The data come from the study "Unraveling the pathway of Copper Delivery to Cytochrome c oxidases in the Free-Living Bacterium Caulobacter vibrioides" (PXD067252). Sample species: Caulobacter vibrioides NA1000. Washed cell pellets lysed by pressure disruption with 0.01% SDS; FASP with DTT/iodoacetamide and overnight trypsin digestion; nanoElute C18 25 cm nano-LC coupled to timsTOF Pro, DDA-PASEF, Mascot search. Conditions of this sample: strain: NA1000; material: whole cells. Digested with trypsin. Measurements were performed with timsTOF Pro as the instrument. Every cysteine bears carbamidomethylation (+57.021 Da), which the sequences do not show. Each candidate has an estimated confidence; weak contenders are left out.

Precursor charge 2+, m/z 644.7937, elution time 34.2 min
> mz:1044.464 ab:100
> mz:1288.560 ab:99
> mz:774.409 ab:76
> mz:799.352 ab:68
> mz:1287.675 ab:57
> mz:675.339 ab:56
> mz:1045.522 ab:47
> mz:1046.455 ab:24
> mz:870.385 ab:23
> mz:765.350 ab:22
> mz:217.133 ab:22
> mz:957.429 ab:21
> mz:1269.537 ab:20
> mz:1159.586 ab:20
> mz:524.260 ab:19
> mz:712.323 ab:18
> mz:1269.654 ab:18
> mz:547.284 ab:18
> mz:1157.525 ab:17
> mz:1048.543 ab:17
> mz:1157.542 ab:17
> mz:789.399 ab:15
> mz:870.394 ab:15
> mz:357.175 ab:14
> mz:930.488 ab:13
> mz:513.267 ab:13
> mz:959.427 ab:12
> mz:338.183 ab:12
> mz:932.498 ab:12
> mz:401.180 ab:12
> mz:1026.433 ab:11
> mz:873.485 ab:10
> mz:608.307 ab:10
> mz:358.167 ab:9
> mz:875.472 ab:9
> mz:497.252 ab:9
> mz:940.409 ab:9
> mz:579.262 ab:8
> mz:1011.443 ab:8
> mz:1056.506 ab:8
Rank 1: MLSSASGMWYR
ID confidence: 0.99
Other candidates: -
PTMs: none
Error: -0.9 ppm
Matched intensity: 33%
Bonds covered: 8 of 10
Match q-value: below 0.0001
Protein's organism: Caulobacter vibrioides
Stretches of unproven order: G7-M8, Y10-R11
Peaks accounted for:
mz,ion
217.13,a2
338.18,y2
401.18,b4-H2O
524.26,y3
712.32,y5
799.35,y6
870.39,y7
940.41,y8-NH3
957.43,y8
1026.43,y9-H2O
1044.46,y9
1157.54,y10